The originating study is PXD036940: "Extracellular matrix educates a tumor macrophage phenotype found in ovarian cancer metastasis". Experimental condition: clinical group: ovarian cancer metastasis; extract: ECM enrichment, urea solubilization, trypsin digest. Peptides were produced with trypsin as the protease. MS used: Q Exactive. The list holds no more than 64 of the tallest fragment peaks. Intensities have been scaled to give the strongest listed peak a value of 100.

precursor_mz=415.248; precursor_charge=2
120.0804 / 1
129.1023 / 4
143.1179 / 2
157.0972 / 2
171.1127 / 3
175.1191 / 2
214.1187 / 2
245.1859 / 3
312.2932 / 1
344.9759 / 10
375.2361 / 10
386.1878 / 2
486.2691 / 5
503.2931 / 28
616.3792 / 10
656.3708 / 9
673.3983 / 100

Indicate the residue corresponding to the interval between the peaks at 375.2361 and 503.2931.
Gap: 128.0570 | Match: glutamine (Q) | Residue mass: 128.0586

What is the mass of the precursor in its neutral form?
828.481 Da = 2 × (m/z − 1.00728).

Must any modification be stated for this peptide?
The answer is no.

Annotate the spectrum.
- 175.1191: y1 +R
- 375.2361: y3 +TV
- 503.2931: y4 +Q
- 616.3792: y5 +L
- 673.3983: y6 +G
- 157.0972: b2 +VG
- 214.1187: b3 +G
- 486.2691: y4-NH3
- 656.3708: y6-NH3
- 129.1023: a2
- 143.1179: int(GL-CO)
- 171.1127: int(GL)

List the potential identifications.
VGGLQTVR, probability 99%

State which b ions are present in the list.
b2 and b3.

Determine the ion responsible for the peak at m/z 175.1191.
m/z 175.1191 is assigned as y1, that is, the last residue (R), charge 1+.

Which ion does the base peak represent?
m/z 673.3983 corresponds to y6, i.e. the last 6 residues (GLQTVR), charge 1+.